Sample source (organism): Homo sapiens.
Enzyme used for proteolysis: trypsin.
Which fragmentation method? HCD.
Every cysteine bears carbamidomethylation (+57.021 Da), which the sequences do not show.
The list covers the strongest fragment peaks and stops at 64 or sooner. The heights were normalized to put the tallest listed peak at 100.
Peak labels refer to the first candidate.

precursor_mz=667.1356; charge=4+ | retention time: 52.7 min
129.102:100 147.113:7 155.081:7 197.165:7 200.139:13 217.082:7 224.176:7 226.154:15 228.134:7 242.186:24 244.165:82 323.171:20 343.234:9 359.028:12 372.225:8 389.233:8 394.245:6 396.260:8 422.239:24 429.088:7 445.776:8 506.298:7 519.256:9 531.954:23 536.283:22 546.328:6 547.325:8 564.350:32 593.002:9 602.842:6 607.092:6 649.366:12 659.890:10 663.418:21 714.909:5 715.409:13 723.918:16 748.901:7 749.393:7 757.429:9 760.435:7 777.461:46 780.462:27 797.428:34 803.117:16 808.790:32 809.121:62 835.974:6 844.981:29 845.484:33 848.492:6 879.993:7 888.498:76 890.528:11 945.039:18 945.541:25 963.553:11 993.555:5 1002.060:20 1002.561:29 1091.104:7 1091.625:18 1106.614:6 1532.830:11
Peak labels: 147.113 [y1 +K], 244.165 [y2 +P], 343.234 [y3 +V], 506.298 [y4 +Y], 963.553 [y8], 546.328 [y9^2 +K], 659.890 [y11^2 +NI], 723.918 [y12^2 +Q], 780.462 [y13^2 +I], 844.981 [y14^2 +E], 888.498 [y15^2 +S], 945.039 [y16^2 +L], 1002.060 [y17^2 +N], 757.429 [y20^3 +PAV], 808.790 [y22^3 +PG], 242.186 [b2 +KL], 396.260 [b4 +PG], 564.350 [b6 +PA], 663.418 [b7 +V], 777.461 [b8 +N], 389.233 [b8^2], 445.776 [b9^2 +L], 1106.614 [b11 +SE], 129.102 [y1-H2O], 226.154 [y2-H2O], 945.541 [y8-H2O], 714.909 [y12-H2O^2], 715.409 [y12-NH3^2], 835.974 [y14-H2O^2], 993.555 [y17-NH3^2], 224.176 [b2-H2O], 547.325 [b6-NH3], 760.435 [b8-NH3], 155.081 [internal PG], 200.139 [internal NL-CO], 217.082 [internal SE], 228.134 [internal NL], 323.171 [internal PGPA], 422.239 [internal PGPAV], 536.283 [internal PGPAVN], 809.121 [y22^3 13C], 845.484 [y14^2 13C], 1002.561 [y17^2 13C]
Candidates:
1. KLPGPAVNLSEIQNIKSELKYVPK (confidence 0.99)
PTMs: none
Formula: C122H205N31O35
Explained intensity: 80%
Bond coverage: 16 of 23
Organism: Homo sapiens
Order not fixed by the main ion series: K1-L2, P3-G4, P5-A6, N14-I15, S17-K20